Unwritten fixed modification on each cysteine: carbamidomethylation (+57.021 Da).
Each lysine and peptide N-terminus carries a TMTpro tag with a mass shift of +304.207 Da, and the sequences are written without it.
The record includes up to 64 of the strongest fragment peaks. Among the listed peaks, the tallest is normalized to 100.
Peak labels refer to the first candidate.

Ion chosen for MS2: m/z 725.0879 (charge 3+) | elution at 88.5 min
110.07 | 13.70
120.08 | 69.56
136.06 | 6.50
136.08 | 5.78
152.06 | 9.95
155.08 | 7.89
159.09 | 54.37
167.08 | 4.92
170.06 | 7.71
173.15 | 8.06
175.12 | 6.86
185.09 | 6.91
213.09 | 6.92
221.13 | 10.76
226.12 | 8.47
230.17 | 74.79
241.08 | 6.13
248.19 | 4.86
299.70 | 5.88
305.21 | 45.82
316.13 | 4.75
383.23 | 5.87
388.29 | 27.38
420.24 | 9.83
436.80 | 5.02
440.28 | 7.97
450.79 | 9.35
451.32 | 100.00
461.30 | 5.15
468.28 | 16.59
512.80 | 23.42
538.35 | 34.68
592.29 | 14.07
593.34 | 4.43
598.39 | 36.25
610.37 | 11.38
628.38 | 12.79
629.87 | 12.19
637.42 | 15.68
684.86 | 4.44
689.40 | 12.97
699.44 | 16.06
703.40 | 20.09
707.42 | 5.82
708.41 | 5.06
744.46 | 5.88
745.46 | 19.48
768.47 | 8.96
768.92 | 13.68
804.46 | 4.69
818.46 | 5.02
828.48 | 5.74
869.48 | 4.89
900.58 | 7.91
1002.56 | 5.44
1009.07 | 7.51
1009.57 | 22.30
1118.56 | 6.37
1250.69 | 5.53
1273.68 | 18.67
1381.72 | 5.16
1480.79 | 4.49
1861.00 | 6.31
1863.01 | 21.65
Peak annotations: y(1) +K 451.32, y(2) +S 538.35, y(3) +V 637.42, y(4) +M 768.47, y(6) +SF 1002.56, y(9) +PSS 1273.68, b(1) +Y 468.28, b(2) +K 900.58, b(2)^2 450.79, b(6)^2 629.87, b(7)^2 +F 703.40, b(8)^2 +M 768.92, b(9)^2 +V 818.46, a(1) 440.28, F immonium 120.08, Y immonium 136.08, whole tag 305.21
Leading candidate: YKPSSSFMVSK (prob. 99%)
Modifications: only the fixed ones; Formula: C81[13C]21H164N16[15N]6O26S; Explained intensity: 41%; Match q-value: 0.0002; Source protein: Cysteine-rich secretory protein LCCL domain-containing 2 (CRISPLD2, Q9H0B8); Location: 373-383; Protein's organism: Homo sapiens; Neutral mass: 2172.242 Da

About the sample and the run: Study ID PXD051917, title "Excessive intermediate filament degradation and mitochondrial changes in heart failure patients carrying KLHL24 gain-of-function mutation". Species: Homo sapiens. enzyme=trypsin. These are HCD spectra acquired on Orbitrap Exploris 480.